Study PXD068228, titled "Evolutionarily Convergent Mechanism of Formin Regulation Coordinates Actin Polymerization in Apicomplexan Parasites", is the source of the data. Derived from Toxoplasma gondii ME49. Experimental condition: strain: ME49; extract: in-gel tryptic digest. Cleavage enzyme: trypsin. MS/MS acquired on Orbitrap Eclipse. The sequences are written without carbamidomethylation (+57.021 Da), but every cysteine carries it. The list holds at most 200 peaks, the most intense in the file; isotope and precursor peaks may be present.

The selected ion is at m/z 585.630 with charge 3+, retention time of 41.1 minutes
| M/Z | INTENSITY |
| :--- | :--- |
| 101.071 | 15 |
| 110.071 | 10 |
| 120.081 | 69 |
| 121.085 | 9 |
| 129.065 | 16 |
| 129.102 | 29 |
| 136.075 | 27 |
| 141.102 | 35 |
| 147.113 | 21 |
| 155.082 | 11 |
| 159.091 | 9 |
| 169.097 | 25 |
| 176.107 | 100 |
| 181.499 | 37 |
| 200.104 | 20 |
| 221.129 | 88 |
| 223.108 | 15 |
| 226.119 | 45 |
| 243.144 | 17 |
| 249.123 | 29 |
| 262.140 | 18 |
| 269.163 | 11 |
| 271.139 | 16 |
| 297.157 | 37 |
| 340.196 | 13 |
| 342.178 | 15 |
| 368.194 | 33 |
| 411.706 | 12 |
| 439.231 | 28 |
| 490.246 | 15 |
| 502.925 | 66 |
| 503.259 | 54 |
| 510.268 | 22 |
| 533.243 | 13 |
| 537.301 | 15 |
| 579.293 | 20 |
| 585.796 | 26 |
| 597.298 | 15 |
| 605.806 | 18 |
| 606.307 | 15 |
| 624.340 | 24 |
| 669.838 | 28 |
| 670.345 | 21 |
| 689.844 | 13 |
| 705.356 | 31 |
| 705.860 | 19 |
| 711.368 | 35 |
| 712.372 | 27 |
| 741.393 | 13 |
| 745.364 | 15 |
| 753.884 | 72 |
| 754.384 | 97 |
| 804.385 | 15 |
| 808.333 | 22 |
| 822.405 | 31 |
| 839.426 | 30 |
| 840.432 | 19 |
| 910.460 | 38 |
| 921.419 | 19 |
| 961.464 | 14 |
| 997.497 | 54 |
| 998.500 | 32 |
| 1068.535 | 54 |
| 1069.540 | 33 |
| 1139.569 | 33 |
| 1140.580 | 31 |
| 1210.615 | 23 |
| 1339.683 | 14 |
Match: FTPAGAAAASAQSSFKDK
Probability correct: 99%
Close rivals: -
Modified residues: none | Elemental formula: C77H119N21O26 | Explained intensity: 76% | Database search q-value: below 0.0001 | Protein: Transmembrane protein (TGME49_313080, A0A125YIQ9) | Taxon: Toxoplasma gondii | Neutral mass: 1753.868 Da | Order not fixed by the main ion series: F1-T2, G5-A6, F15-K16
Peak annotations:
y(16)++ isotope: 754.384
a(2): 221.129
y(16)++: 753.884
immonium F: 120.081
y(16)+++: 502.925
y(16)+++ isotope: 503.259
y(10): 1068.535
y(9): 997.497
internal-PAG: 226.119
y(8): 910.460
internal-PAGA: 297.157
internal-PA-CO: 141.102
y(6): 711.368
internal-PAGAA: 368.194
y(11): 1139.569
y(10) isotope: 1069.540
y(9) isotope: 998.500
y(7)-NH3: 822.405
y(15)++: 705.356
y(11) isotope: 1140.580
y(7): 839.426
y(1)-H2O: 129.102
b(2): 249.123
y(14)++: 669.838
internal-PAGAAA: 439.231
y(6) isotope: 712.372
internal-PA: 169.097
y(5): 624.340
y(12): 1210.615
y(1): 147.113
y(14)++ isotope: 670.345
internal-AQ: 200.104
y(7) isotope: 840.432
y(15)++ isotope: 705.860
y(2): 262.140
y(12)++: 605.806
internal-AGAA: 271.139
internal-AG: 129.065
y(16)-NH3++: 745.364
y(12)-NH3++: 597.298
immonium Q: 101.071
y(9)-H2O++: 490.246
y(12)++ isotope: 606.307
y(4): 537.301
y(7)-NH3++: 411.706
immonium F isotope: 121.085